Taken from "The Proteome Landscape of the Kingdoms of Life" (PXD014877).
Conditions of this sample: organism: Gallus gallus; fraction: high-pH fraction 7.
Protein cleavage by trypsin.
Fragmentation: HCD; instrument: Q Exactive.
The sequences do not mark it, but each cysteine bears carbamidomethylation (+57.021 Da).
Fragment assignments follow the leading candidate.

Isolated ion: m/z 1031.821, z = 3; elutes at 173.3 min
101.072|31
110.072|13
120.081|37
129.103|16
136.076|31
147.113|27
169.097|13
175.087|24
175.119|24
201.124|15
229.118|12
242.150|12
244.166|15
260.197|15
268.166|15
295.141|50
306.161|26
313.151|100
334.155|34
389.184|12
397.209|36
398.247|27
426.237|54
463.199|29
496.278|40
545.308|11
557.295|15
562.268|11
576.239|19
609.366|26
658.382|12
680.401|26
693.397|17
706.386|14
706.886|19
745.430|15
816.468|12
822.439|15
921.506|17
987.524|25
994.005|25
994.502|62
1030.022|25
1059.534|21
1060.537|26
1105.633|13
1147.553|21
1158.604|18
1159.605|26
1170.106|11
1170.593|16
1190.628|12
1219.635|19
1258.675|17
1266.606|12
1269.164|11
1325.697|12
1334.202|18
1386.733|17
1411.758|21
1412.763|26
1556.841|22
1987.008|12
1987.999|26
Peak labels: 175.119 [y1] | 545.308 [y4] | 658.382 [y5] | 745.430 [y6] | 816.468 [y7] | 987.524 [y9] | 1147.553 [y10] | 1266.606 [y23++] | 334.155 [b2] | 463.199 [b3] | 562.268 [b4] | 306.161 [a2] | 242.150 [int IAG] | 101.072 [imm Q] | 110.072 [imm H] | 120.081 [imm F] | 136.076 [imm Y]
Rank 1: FWEVISDEHGIDIAGNYCGNASLQLER (fairly high)
Modified residues: only the fixed ones
Formula: C135H201N37O45S
Bond coverage: 10 of 26
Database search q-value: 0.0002
Neutral mass: 3092.441 Da
Stretches of unproven order: F1-W2, I5-Y17, G19-N20, Q24-E26